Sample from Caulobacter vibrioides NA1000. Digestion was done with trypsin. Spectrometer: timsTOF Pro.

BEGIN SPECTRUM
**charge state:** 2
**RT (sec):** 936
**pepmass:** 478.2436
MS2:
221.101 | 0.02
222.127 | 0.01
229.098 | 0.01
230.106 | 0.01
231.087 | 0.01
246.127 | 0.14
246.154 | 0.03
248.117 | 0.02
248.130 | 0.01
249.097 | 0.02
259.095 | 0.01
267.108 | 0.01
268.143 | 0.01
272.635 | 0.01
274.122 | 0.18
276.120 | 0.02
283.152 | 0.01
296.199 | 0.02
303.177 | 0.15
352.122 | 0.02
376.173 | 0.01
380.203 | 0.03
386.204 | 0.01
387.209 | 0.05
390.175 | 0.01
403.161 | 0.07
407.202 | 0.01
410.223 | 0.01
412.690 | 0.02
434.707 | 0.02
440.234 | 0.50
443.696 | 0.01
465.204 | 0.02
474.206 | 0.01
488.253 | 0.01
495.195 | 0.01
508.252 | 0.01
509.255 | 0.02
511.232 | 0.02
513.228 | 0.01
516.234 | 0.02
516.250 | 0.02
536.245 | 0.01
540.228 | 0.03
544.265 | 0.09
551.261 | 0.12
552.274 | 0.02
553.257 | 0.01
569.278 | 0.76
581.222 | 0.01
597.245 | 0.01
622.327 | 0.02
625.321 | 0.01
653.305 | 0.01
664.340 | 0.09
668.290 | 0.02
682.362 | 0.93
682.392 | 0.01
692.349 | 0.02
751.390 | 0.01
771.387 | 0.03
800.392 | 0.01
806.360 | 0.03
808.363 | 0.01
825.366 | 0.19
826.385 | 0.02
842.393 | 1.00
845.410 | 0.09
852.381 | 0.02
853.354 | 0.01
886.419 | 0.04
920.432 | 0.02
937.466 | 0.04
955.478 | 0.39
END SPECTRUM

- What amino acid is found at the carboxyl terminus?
  Arginine (R).

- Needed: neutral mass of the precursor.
  The expression (m/z − 1.00728) × 2 evaluates to 954.473 Da.

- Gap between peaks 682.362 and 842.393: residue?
  A gap of 160.031 fits cysteine (C) with carbamidomethylation, residue mass 160.031.

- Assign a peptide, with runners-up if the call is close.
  {"IC(cam)IEHGAR": 0.99}

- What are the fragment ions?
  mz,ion
246.127,a2
246.154,y2
249.097,int. EH-H2O
267.108,int. EH
274.122,b2
303.177,y3
387.209,b3
403.161,int. C(cam)IE
412.690,y7-H2O 2+
440.234,y4
488.253,a4
516.250,b4
551.261,y5-H2O
569.278,y5
653.305,b5
682.362,y6
825.366,y7-NH3
842.393,y7
955.478,p

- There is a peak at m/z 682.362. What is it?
  mz=682.362; ion=y6; description=the last 6 residues (IEHGAR), charge 1+